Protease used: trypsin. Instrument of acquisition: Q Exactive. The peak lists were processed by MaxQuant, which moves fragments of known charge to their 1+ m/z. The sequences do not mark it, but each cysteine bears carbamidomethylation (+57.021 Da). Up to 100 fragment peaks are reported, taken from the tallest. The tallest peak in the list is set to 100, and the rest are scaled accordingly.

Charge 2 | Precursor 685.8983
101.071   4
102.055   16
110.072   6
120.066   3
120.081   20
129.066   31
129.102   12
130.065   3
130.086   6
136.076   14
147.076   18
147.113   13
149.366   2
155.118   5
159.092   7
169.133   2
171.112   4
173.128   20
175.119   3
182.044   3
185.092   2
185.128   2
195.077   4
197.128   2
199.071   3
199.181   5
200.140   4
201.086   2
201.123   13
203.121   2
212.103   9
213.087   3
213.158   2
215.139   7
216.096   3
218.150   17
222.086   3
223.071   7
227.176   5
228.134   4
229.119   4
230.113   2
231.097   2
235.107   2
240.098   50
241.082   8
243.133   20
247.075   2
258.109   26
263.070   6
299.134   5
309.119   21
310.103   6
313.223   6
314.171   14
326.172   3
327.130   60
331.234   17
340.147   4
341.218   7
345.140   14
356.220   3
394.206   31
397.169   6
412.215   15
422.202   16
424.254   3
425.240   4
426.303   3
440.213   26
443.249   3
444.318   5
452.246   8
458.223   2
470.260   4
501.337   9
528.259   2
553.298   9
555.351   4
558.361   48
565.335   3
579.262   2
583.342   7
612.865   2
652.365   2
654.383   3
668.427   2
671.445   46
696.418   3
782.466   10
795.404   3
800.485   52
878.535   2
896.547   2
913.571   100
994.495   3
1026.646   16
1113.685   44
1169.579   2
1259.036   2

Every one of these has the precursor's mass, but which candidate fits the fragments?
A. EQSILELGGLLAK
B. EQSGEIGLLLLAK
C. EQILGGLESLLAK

The peptide is EQSILELGGLLAK (A). Matched b and y ions: 14 for A, 8 for B and 6 for C.

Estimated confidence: very high
Peak identities: 101.071 (imm. Q), 102.055 (a1), 129.102 (y1-H2O), 130.086 (y1-NH3), 147.113 (y1), 171.112 (LG internal), 185.128 (LA internal), 199.181 (IL-CO internal), 200.140 (y2-H2O), 201.123 (y2-NH3), 215.139 (LE-CO internal), 216.096 (QS internal), 218.150 (y2), 227.176 (IL internal), 228.134 (LGG internal), 230.113 (a2), 240.098 (b2-H2O), 241.082 (b2-NH3), 243.133 (LE internal), 258.109 (b2), 313.223 (y3-H2O), 327.130 (b3-H2O), 331.234 (y3), 341.218 (LGGL internal), 345.140 (b3), 356.220 (ILE internal), 440.213 (b4-H2O), 443.249 (SILE internal), 444.318 (y4), 458.223 (b4), 501.337 (y5), 553.298 (b5-H2O), 558.361 (y6), 612.865 (y12-NH3++), 671.445 (y7), 800.485 (y8), 896.547 (y9-NH3), 913.571 (y9), 1026.646 (y10), 1113.685 (y11)